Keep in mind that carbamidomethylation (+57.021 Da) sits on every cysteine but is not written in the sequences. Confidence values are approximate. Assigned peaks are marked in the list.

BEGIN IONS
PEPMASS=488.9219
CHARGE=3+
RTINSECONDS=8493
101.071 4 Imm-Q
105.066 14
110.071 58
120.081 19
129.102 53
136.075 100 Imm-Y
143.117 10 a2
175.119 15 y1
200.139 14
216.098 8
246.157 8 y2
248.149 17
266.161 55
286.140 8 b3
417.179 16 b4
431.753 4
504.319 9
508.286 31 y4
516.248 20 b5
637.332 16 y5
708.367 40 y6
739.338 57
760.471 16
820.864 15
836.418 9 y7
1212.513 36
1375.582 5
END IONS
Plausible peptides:
#1 VADMVIQAEYVAR (99%)
Modifications: none
Calculated monoisotopic mass: 1463.7442 Da
Error: -0.3 ppm
Explained intensity: 42%
Cleavages seen: 9 of 12
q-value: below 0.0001
Taxon: Pseudomonas putida
Precursor neutral mass: 1463.744 Da

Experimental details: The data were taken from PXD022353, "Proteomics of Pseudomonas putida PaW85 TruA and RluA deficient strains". The sample was prepared from Pseudomonas putida KT2440. Conditions of this sample: strain: PaW85 (KT2440 isogenic); material: whole cells; genotype: truA deletion; medium: M9 glucose + casamino acids; time: mid-log phase. Peptides were generated by digestion with trypsin. Instrument of acquisition: LTQ Orbitrap XL.